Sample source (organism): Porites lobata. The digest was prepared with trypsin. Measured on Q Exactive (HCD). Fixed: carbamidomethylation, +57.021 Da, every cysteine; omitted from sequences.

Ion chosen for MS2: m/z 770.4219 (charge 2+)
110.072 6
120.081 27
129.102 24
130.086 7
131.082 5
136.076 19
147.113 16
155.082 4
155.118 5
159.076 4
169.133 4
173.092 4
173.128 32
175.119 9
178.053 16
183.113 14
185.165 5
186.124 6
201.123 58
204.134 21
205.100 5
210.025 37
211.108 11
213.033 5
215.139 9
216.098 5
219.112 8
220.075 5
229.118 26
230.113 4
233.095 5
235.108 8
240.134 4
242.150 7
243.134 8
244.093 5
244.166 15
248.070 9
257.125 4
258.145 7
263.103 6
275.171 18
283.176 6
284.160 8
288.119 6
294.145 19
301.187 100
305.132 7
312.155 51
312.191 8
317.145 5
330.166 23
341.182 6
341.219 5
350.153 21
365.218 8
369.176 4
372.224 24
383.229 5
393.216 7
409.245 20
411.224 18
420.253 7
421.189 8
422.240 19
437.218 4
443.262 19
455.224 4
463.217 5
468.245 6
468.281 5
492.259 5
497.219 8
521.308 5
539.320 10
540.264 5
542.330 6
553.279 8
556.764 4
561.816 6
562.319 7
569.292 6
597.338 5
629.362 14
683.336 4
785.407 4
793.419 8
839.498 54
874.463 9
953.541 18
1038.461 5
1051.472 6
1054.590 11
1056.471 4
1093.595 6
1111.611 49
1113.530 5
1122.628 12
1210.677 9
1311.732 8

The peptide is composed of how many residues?
A total of 16 residues.

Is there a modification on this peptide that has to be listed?
Nope.

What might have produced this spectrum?
EVTVGTNPISVAAPGK - near certain

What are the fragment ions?
147.11 y1; 204.13 y2; 301.19 y3; 372.22 y4; 443.26 y5; 542.33 y6; 629.36 y7; 839.50 y9; 420.25 y9^2; 953.54 y10; 1054.59 y11; 1111.61 y12; 1210.68 y13; 1311.73 y14; 229.12 b2; 330.17 b3; 129.10 y1-H2O; 130.09 y1-NH3; 186.12 y2-H2O; 283.18 y3-H2O; 284.16 y3-NH3; 1093.60 y12-H2O; 211.11 b2-H2O; 312.16 b3-H2O; 411.22 b4-H2O; 468.25 b5-H2O; 569.29 b6-H2O; 683.34 b7-H2O; 201.12 a2; 131.08 int. GT-CO; 155.08 int. PG; 159.08 int. GT; 216.10 int. TN; 240.13 int. AAP; 242.15 int. VAA; 258.15 int. TVG; 468.28 int. PISVA; 539.32 int. PISVAA